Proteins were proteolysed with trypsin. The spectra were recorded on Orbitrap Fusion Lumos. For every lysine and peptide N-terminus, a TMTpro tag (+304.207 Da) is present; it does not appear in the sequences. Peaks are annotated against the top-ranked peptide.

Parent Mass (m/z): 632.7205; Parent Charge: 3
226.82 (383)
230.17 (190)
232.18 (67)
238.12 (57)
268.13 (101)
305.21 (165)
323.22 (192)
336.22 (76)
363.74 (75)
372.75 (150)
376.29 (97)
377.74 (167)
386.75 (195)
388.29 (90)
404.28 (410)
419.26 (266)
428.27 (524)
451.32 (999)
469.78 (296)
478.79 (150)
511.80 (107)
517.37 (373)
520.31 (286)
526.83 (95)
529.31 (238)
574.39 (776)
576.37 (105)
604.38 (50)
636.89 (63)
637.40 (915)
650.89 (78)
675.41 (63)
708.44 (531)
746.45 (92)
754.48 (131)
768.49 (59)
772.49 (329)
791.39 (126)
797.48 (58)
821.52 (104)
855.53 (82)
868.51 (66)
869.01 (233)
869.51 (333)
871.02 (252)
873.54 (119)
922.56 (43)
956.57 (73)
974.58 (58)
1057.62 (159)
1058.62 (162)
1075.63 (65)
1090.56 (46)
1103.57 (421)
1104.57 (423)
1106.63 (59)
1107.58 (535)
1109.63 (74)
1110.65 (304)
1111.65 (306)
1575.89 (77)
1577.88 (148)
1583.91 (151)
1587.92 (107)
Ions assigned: y1 = 451.32, y2 = 637.40, y3 = 708.44, y4 = 821.52, b1 = 404.28, b2 = 517.37, b3 = 574.39, b5 = 772.49, b6 = 873.54, b7 = 974.58, b8 = 1075.63, b5-H2O = 754.48, b6-H2O = 855.53, b7-H2O = 956.57, b8-H2O = 1057.62, a1 = 376.29, tag ion = 305.21, b8-H2O iso1 = 1058.62
Possible peptides:
#1 VLGPTTTTLAWK: 0.99
Mods: only the fixed ones
Formula: C76[13C]14H148N16[15N]4O23
Error: +1.0 ppm
Intensity explained: 41%
Bond coverage: 10 of 11
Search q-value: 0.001
Precursor neutral mass: 1895.140 Da
Residues whose order the peaks leave open: P4-T5